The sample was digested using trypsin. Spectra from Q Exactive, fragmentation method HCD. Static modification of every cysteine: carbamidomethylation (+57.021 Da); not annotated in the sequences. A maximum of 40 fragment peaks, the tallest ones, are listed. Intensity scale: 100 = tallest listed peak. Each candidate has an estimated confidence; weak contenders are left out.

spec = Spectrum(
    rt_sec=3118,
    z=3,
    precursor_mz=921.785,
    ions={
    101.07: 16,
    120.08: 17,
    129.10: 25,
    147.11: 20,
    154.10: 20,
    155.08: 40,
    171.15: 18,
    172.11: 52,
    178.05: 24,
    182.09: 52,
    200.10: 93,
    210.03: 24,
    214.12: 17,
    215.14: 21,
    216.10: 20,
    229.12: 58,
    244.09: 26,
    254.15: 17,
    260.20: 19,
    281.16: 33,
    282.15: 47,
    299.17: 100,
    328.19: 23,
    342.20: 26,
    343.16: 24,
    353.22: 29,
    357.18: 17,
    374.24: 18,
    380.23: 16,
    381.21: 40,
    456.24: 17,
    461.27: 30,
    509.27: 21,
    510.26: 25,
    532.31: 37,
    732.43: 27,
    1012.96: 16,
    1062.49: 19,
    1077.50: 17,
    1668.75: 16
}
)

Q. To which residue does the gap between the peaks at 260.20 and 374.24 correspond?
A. That is a gap of 114.04, so it matches asparagine (N) (residue mass 114.04).

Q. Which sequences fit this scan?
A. QAVVEIVNEICSESKDDDSIASNLK - 99%

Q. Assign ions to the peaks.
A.
mz,ion
147.11,y1 +K
260.20,y2 +L
374.24,y3 +N
461.27,y4 +S
532.31,y5 +A
732.43,y7 +SI
1668.75,y15
1012.96,y18^2 +NEI
1062.49,y19^2 +V
200.10,b2 +QA
299.17,b3 +V
129.10,y1-H2O
182.09,b2-H2O
281.16,b3-H2O
282.15,b3-NH3
380.23,b4-H2O
381.21,b4-NH3
509.27,b5-H2O
510.26,b5-NH3
101.07,a1
172.11,a2
214.12,int(VN)
216.10,int(NE-CO)
229.12,int(VE)
244.09,int(NE)
328.19,int(VVE)
342.20,int(VEI)
343.16,int(VNE)
357.18,int(NEI)
456.24,int(EIVN)